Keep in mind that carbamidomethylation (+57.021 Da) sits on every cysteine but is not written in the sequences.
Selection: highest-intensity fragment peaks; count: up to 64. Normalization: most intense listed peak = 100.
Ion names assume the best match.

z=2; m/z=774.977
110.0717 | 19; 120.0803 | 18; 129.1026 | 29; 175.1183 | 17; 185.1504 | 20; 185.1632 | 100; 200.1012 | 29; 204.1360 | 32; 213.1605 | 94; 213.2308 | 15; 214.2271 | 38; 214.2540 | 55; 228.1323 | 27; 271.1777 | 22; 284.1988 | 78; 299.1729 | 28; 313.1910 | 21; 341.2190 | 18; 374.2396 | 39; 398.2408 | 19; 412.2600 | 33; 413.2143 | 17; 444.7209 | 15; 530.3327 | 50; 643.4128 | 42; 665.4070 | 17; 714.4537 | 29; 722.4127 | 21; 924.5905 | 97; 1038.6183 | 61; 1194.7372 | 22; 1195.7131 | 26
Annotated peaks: 185.16 is a2+, 924.59 is y10+, 213.16 is b2+, 284.20 is b3+, 1038.62 is y11+, 530.33 is y6+, 643.41 is y7+, 374.24 is y4+, 412.26 is b5+, 204.14 is y2+, 714.45 is y8+, 129.10 is y1-H2O+, 299.17 is int. VAAG, 1194.74 is y13+, 722.41 is b8+, 341.22 is int. ALGV
Peptide candidates: {"LVAAGVNPIALGVGIGK": "99%"}
Mods: none | Formula: C71H125N19O19 | Calculated monoisotopic mass: 1547.9399 Da | Explained intensity: 67% | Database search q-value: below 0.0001 | Neutral mass: 1547.939 Da | Stretches of unproven order: L1-V2, G12-V13, G14-I15, G16-K17

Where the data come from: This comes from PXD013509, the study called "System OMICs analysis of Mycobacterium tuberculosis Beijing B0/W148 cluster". Sample origin: Mycobacterium tuberculosis. The sample: material: cells; medium: Middlebrook 7H9 with OADC; extract: whole-cell lysate, in-gel trypsin digest. Peptides were produced with trypsin as the protease. Note that the instrument was Q Exactive.